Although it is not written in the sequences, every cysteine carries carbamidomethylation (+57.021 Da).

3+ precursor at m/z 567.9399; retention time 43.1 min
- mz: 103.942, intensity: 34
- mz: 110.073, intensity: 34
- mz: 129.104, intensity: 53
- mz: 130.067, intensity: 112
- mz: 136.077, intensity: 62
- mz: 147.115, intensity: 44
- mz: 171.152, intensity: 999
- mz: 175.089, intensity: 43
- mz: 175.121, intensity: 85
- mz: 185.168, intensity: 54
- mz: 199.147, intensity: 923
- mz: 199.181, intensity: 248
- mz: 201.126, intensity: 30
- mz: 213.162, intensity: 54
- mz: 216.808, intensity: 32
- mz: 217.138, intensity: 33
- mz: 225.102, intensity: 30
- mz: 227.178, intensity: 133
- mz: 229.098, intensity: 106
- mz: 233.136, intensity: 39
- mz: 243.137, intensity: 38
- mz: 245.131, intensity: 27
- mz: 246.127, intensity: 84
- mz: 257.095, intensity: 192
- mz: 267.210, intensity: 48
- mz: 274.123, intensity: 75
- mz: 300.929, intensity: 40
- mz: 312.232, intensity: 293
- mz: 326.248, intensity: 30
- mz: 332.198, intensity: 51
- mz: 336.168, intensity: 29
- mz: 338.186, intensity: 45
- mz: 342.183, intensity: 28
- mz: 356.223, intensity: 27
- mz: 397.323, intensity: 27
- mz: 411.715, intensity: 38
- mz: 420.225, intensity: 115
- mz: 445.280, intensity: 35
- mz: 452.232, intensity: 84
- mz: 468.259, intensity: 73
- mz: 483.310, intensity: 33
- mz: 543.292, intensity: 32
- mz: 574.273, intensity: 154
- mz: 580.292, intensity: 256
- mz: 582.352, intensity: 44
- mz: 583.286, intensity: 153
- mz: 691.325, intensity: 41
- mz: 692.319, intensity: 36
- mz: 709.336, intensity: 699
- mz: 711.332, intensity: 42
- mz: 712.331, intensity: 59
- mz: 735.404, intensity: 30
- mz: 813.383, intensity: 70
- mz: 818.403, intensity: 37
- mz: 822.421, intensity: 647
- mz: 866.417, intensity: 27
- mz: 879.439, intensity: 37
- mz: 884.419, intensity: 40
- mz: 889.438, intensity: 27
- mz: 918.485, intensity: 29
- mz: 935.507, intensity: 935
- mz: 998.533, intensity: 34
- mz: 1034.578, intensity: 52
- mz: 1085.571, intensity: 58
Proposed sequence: KDCGIPFATEYGTSR, probability 90%
Modifications: only the fixed ones; Monoisotopic mass: 1700.7828 Da; Mass error: +8.8 ppm; Backbone bonds with an ion: 8 of 14; Protein: Sucrose-6-phosphate hydrolase (RAK27_02520, A0AAW9JPM2); Organism: Carnobacterium maltaromaticum; Neutral mass: 1700.798 Da; Residues the ladder does not order: K1-I5, G12-S14
What each peak is: 136.077 Y immonium | 175.121 y1 | 245.131 y2-NH3 | 336.168 b6^2 | 420.225 y4 | 574.273 b5 | 583.286 y5 | 712.331 y6 | 813.383 y7 | 818.403 b7 | 866.417 y8-H2O | 884.419 y8 | 889.438 b8
Probably mixed in: VVLLEQNYR/2 at m/z 567.33, with 199.147 b2 | 312.232 b3 | 338.186 y2 | 452.232 y3 | 580.292 y4 | 709.336 y5 | 822.421 y6 | 935.507 y7 | 1034.578 y8

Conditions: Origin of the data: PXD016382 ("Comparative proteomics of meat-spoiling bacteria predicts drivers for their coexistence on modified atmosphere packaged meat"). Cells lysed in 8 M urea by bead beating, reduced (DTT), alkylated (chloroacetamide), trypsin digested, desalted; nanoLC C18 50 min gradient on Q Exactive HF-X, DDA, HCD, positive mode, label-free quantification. The sample: material: bacterial cells; medium: meat simulation medium; time: exponential growth phase. Proteins were digested with trypsin. Instrument: Q Exactive HF-X, HCD.